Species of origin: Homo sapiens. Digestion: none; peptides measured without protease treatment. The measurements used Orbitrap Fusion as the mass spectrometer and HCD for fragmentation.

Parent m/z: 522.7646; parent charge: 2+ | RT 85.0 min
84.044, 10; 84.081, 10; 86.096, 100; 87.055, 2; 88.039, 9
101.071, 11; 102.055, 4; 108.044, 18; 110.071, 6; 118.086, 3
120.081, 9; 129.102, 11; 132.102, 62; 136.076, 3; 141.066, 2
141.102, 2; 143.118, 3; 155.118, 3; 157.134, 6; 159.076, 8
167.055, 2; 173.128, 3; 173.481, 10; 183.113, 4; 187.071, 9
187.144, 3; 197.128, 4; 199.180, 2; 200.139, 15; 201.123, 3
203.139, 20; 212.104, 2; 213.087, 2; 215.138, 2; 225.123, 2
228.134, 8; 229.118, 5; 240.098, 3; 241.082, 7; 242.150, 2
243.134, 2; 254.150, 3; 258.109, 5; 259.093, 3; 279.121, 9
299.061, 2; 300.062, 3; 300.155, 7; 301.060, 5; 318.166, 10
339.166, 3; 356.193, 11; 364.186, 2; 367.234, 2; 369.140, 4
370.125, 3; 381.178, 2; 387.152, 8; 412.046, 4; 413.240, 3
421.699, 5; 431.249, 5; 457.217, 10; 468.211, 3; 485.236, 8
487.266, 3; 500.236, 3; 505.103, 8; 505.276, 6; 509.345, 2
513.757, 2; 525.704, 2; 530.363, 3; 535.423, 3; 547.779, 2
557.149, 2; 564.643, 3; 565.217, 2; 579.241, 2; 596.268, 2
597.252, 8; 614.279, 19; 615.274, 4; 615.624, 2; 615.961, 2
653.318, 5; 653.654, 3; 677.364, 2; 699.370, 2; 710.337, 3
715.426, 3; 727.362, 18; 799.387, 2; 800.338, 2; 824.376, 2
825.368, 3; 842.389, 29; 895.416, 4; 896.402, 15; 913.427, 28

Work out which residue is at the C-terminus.
Leucine or isoleucine, symbol L/I.

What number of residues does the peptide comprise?
9 amino acid residues.

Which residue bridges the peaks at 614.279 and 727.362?
For a gap of 113.083, the match is leucine or isoleucine (L/I), with residue mass 113.084.

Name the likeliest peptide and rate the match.
1) NLQEEIDAL, 0.99

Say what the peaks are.
84.044 [imm E-H2O], 86.096 [imm L/I], 87.055 [a1], 88.039 [imm D], 101.071 [imm Q], 102.055 [imm E], 132.102 [y1], 159.076 [internal DA-CO], 187.071 [internal DA], 200.139 [a2], 201.123 [internal ID-CO], 203.139 [y2], 215.138 [internal EI-CO], 225.123 [internal EI-H2O], 228.134 [b2], 229.118 [internal ID], 240.098 [internal QE-H2O], 241.082 [internal EE-H2O], 242.150 [internal LQ], 243.134 [internal EI], 258.109 [internal QE], 259.093 [internal EE], 300.155 [y3-H2O], 318.166 [y3], 339.166 [b3-NH3], 356.193 [b3], 369.140 [internal QEE-H2O], 387.152 [internal QEE], 413.240 [y4-H2O], 431.249 [y4], 468.211 [b4-NH3], 485.236 [b4], 500.236 [internal LQEE], 513.757 [parent-H2O++], 596.268 [b5-H2O], 597.252 [b5-NH3], 614.279 [b5], 699.370 [a6], 710.337 [b6-NH3], 727.362 [b6], 799.387 [y7-H2O], 824.376 [b7-H2O], 825.368 [b7-NH3], 842.389 [b7], 895.416 [b8-H2O], 896.402 [b8-NH3], 913.427 [b8]